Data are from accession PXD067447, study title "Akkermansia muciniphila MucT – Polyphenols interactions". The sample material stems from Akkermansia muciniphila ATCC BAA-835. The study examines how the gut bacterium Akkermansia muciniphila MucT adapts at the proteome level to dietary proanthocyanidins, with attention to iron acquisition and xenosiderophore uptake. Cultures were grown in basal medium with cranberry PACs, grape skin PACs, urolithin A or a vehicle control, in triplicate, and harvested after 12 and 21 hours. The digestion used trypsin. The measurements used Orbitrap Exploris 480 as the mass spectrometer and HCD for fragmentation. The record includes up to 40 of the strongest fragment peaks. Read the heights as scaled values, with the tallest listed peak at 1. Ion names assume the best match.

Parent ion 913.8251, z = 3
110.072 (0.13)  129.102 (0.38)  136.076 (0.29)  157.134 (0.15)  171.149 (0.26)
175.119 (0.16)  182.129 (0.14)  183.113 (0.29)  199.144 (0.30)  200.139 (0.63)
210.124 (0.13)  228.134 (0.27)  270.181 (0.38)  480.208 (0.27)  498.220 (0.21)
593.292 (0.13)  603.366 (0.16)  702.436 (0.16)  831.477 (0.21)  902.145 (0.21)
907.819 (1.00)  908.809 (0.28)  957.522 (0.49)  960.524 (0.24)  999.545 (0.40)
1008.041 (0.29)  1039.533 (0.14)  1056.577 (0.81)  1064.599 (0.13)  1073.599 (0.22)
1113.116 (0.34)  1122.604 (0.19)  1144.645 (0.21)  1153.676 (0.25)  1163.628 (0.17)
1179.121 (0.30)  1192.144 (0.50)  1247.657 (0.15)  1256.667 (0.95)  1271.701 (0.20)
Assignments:
- y1, 175.119
- a2, 200.139
- b2-H2O, 210.124
- b2, 228.134
- b5-NH3, 498.220
- y5, 603.366
- y6, 702.436
- y7, 831.477
- parent-H2O³⁺, 907.819
- y8, 960.524
- y19²⁺, 999.545
- y20²⁺, 1056.577
- y9, 1073.599
- y21²⁺, 1113.116
- y10, 1144.645
- y22²⁺, 1163.628
- y23²⁺, 1192.144
- y24-H2O²⁺, 1247.657
- y24²⁺, 1256.667
Proposed sequence: QVEGTINGIGERAGNVALEEVIMALR
Confidence: 0.99
Alternative assignments: n/a
Calculated monoisotopic mass: 2738.4385 Da
Mass error: +5.5 ppm
Intensity explained: 57%
Bond coverage: 13 of 25
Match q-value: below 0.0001
Protein match: 2-isopropylmalate synthase (leuA, B2ULC1)
Residues: 225-250
Neutral mass: 2738.453 Da